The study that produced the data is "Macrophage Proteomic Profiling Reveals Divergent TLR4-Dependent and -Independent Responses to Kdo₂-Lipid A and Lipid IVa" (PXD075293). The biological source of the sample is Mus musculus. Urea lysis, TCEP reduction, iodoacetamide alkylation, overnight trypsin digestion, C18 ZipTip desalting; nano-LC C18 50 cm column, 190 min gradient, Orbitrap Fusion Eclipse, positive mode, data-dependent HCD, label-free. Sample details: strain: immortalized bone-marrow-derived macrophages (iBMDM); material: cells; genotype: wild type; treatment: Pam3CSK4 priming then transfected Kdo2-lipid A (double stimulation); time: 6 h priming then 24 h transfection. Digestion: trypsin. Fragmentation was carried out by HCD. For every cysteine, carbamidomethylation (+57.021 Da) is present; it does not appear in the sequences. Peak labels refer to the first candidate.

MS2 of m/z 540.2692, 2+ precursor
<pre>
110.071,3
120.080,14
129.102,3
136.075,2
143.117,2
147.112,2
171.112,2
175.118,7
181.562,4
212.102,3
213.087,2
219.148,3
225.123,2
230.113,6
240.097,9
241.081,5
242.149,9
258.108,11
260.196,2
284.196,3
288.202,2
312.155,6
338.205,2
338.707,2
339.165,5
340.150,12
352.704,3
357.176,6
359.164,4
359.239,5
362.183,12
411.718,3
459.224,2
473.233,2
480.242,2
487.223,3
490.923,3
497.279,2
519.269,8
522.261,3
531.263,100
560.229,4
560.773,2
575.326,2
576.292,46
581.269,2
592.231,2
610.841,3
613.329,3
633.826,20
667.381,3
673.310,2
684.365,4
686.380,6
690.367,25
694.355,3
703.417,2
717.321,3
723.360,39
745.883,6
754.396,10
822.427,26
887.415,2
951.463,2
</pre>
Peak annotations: 120.080 F immonium | 175.118 y1 | 230.113 a2 | 240.097 b2-18 | 241.081 b2-17 | 258.108 b2 | 288.202 y2 | 339.165 b3-18 | 340.150 b3-17 | 357.176 b3 | 359.239 y3 | 362.183 y6(2+) | 411.718 y7(2+) | 519.269 y4 | 531.263 precursor-18(2+) | 576.292 y5 | 723.360 y6 | 822.427 y7 | 951.463 y8
Leading candidate: QEVFGCAIR, confident
PTMs: only the fixed ones
Share of listed intensity explained: 64%
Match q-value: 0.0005
Protein match: Arginine--tRNA ligase, cytoplasmic (Rars1, Q9D0I9)
Protein positions: 81-89
Organism: Mus musculus
Precursor neutral mass: 1078.524 Da